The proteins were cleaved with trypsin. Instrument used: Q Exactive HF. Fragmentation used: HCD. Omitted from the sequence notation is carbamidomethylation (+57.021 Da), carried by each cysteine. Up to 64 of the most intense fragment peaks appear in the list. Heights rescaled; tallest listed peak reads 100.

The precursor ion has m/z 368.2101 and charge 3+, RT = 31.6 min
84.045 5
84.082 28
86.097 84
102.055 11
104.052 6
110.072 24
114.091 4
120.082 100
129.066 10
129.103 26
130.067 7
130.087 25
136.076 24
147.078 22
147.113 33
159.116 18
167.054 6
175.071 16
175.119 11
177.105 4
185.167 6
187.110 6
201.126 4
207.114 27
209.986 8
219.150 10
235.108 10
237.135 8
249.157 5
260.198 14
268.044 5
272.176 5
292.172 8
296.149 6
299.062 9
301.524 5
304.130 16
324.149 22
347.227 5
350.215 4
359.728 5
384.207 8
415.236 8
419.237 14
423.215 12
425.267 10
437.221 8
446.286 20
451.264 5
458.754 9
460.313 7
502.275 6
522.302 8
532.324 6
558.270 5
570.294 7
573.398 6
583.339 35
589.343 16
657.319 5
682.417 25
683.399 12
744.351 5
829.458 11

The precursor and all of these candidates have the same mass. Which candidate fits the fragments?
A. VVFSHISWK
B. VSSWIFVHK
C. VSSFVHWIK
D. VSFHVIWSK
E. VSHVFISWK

Select C (VSSFVHWIK).

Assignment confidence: 0.99
What each peak is: [(120.082, "imm F"), (86.097, "imm L/I"), (583.339, "y4"), (147.113, "y1"), (84.082, "imm K-17"), (207.114, "SF-28 internal"), (129.103, "y1-18"), (130.087, "y1-17"), (682.417, "y5"), (110.072, "imm H"), (147.078, "SS-28 internal"), (324.149, "HW internal"), (159.116, "a2"), (175.071, "SS internal"), (260.198, "y2"), (423.215, "VHW internal"), (829.458, "y6"), (235.108, "SF internal"), (458.754, "y7^2+"), (384.207, "FVH internal"), (415.236, "y6^2+"), (237.135, "VH internal"), (292.172, "y4^2+"), (187.110, "b2"), (502.275, "y8^2+"), (296.149, "HW-28 internal")]